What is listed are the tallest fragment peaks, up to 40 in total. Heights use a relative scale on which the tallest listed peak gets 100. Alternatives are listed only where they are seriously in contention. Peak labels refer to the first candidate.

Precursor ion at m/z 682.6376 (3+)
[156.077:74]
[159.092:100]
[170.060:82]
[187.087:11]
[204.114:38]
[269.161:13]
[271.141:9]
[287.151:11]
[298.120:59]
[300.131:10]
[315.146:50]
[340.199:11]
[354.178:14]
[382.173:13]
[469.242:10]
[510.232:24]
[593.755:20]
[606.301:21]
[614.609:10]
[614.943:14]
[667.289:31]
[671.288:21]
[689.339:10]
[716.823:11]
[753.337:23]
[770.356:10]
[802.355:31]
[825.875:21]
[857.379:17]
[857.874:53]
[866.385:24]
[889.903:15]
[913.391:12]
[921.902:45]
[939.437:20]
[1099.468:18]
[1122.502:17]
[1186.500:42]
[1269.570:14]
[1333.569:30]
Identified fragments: y1 (156.08), y2 (269.16), y3 (340.20), y4 (469.24), y5 (606.30), y6 (753.34), y8 (939.44), y9 (1099.47), y10 (1186.50), y10++ (593.76), y11 (1333.57), y11++ (667.29), y12++ (716.82), y14++ (802.36), y15++ (866.39), b2 (315.15), y6-CH4SO (689.34), y10-CH4SO (1122.50), y11-CH4SO (1269.57), y14-CH4SO++ (770.36), y15-H2O++ (857.38), y15-NH3++ (857.87), y16-NH3++ (921.90), b2-NH3 (298.12), a2 (287.15), internal GNV (271.14), internal QGN (300.13), imm W (159.09)
Top hit: WQQGNVFSC(cam)SVM(ox)HEALH
How sure: 99%
PTMs: carbamidomethylation on C9 and oxidation on M12
Chemical formula: C88H128N26O27S2
Precursor mass error: +1.3 ppm
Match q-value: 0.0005
Observed mass: 2044.891 Da
Specificity: one end was not made by the enzyme
Order not fixed by the main ion series: W1-Q2, G4-N5, S10-V11

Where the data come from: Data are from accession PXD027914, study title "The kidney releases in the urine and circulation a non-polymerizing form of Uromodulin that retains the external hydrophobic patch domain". Sample source (organism): Homo sapiens. Sample details: method: Orbitrap Fusion Lumos, trypsin digest, EThcD. Protease: trypsin. Fragmentation was carried out by HCD.